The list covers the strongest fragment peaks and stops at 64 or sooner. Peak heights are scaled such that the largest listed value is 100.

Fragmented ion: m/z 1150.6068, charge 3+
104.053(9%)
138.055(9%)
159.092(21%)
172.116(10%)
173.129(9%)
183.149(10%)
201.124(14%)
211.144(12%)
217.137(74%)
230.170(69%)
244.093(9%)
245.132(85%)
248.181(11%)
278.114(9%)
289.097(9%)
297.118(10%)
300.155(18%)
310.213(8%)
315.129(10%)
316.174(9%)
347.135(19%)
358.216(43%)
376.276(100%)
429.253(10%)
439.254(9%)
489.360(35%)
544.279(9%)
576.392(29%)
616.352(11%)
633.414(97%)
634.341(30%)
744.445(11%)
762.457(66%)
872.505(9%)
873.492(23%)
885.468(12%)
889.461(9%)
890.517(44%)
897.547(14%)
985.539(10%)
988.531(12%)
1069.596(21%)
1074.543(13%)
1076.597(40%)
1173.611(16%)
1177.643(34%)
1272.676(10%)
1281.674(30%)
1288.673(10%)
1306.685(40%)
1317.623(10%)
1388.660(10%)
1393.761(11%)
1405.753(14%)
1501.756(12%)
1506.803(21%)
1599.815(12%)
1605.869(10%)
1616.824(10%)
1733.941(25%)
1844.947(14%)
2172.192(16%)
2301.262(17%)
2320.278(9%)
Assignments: y1 +K[TMT6plex] at 376.276, y2 +L at 489.360, y3 +S at 576.392, y4 +G at 633.414, y5 +E at 762.457, y6 +Q at 890.517, y7 +W at 1076.597, y8 +T at 1177.643, y9 +E at 1306.685, y10 +V at 1405.753, y11 +T at 1506.803, y12 +V at 1605.869, y16 at 2320.278, b2 +ML at 245.132, b3 +L at 358.216, b4 +A at 429.253, b5 +D at 544.279, b12 at 1616.824, b14 +EV at 1844.947, y5-H2O at 744.445, y6-H2O at 872.505, y6-NH3 at 873.492, y9-H2O at 1288.673, b12-NH3 at 1599.815, a2 at 217.137, VT-CO internal at 173.129, VT internal at 201.124, DQ internal at 244.093, LAD internal at 300.155, ADQ internal at 315.129, K[TMT6plex]EE internal at 616.352, immonium M at 104.053, immonium W at 159.092, tag ion at 230.170
Rank 1: MLLADQGQSWK[TMT6plex]EEVVTVETWQEGSLK[TMT6plex]
Chance of being right: 0.99
Could also be: none close
Formula: C148[13C]8H247N35[15N]2O48S; Calculated mass: 3448.7954 Da; Share of listed intensity explained: 72%; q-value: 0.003; Protein match: Glutathione S-transferase P (GSTP1, P09211); Position in protein: 20-45

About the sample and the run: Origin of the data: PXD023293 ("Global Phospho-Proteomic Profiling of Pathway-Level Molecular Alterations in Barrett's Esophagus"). This one is from Homo sapiens. Sample details: material: esophageal biopsy; multiplexed: Barrett's esophagus, paired adjacent normal and non-Barrett's control biopsies. The digesting enzyme was trypsin. Source instrument: Q Exactive HF-X. Fragments with a clear isotope pattern were recalculated as singly charged ions.